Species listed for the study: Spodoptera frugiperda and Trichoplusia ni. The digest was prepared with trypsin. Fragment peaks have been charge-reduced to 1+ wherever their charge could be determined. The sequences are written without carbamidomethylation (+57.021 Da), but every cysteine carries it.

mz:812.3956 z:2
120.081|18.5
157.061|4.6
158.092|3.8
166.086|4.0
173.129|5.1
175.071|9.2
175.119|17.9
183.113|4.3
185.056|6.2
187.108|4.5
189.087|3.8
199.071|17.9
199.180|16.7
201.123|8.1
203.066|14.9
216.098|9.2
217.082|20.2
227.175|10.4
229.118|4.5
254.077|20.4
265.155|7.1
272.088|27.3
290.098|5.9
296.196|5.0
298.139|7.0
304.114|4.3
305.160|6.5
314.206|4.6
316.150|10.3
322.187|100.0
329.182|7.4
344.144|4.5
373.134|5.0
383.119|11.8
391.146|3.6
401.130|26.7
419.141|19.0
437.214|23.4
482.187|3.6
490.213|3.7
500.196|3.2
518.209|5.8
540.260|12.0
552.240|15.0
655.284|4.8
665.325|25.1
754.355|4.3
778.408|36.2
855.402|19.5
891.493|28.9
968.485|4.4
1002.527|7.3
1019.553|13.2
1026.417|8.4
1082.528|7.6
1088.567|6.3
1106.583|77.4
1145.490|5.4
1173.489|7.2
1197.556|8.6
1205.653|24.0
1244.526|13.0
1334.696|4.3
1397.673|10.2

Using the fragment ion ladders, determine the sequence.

Precursor at m/z 812.3956 and 2+, hence neutral mass 1622.777 Da.

The y series goes from the C-terminus, and its starting value is water plus a proton (19.018):
y1 175.119: +156.101 = R
y2 322.187: +147.068 = F
y3 437.214: +115.027 = D
y4 552.240: +115.026 = D
y5 665.325: +113.085 = L/I
y6 778.408: +113.083 = L/I
y7 891.493: +113.085 = L/I
y8 1019.553: +128.060 = Q
y9 1106.583: +87.030 = S
y10 1205.653: +99.070 = V
y11 1334.696: +129.043 = E
Between the last y ion and the whole peptide (MH+): 289.09 = a gap that may be C(+57.02) + E (this step gives no order)

b-ion ladder, read starting at the N-terminus, from a single proton (1.007):
b2 203.066: +202.059 = a gap that may be A + M, or D + S (this step gives no order)
b3 290.098: +87.032 = S
b4 419.141: +129.043 = E
b5 518.209: +99.068 = V

Partial sequence: {202.059}SEVSQLLLDDFR. I and L are not distinguished.

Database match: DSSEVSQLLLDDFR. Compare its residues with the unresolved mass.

202.059: DS, 202.059 by calculation
Peptide mass: 1622.779 Da (calculated).

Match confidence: confident
Ions assigned: 175.119 = y1 +R, 322.187 = y2 +F, 437.214 = y3 +D, 552.240 = y4 +D, 665.325 = y5 +L, 778.408 = y6 +L, 891.493 = y7 +L, 1019.553 = y8 +Q, 1106.583 = y9 +S, 1205.653 = y10 +V, 1334.696 = y11 +E, 203.066 = b2 +DS, 290.098 = b3 +S, 419.141 = b4 +E, 518.209 = b5 +V, 158.092 = y1-NH3, 305.160 = y2-NH3, 1002.527 = y8-NH3, 1088.567 = y9-H2O, 185.056 = b2-H2O, 272.088 = b3-H2O, 401.130 = b4-H2O, 500.196 = b5-H2O, 175.071 = a2, 391.146 = a4, 490.213 = a5, 187.108 = int VS, 189.087 = int SE-CO, 199.071 = int SE-H2O, 199.180 = int LL-CO, 201.123 = int EV-CO, 216.098 = int SQ, 217.082 = int SE, 227.175 = int LL, 229.118 = int EV, 298.139 = int SEV-H2O, 304.114 = int SSE, 316.150 = int SEV, 329.182 = int SQL, 344.144 = int LDD, 120.081 = immonium F